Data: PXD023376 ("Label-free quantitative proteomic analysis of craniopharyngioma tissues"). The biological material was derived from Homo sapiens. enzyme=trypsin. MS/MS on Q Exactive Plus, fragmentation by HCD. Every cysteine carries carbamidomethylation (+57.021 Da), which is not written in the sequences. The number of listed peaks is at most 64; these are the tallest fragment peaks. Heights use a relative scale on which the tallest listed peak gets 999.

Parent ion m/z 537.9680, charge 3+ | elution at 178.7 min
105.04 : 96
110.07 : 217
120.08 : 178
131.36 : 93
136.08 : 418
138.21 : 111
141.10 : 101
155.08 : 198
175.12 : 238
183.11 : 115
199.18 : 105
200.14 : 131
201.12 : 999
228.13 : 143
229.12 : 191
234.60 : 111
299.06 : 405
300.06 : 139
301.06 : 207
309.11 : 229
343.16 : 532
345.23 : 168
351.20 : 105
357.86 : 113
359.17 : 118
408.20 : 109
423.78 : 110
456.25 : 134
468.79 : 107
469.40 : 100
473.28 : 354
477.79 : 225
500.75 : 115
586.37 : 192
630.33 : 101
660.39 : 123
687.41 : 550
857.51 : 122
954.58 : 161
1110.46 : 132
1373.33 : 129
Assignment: DLNLMAPGLTIQAVR
P(correct): 0.99
Error: +0.5 ppm
Bonds covered: 10 of 14
From protein: Erlin-1 (ERLIN1, O75477)
Residues: 157-171
Taxon: Homo sapiens
Order not shown by the fragments: D1-L2, M5-A6, G8-L9, A13-V14
Identified fragments: 201.12 -> a2; 687.41 -> y6; 343.16 -> b3; 473.28 -> y4; 175.12 -> y1; 477.79 -> y9 2+; 155.08 -> internal-PG; 586.37 -> y5; 229.12 -> b2; 345.23 -> y3; 954.58 -> y9; 228.13 -> internal-LN; 456.25 -> b4; 200.14 -> internal-LN-CO; 857.51 -> y8; 359.17 -> internal-NLM; 468.79 -> y9-H2O 2+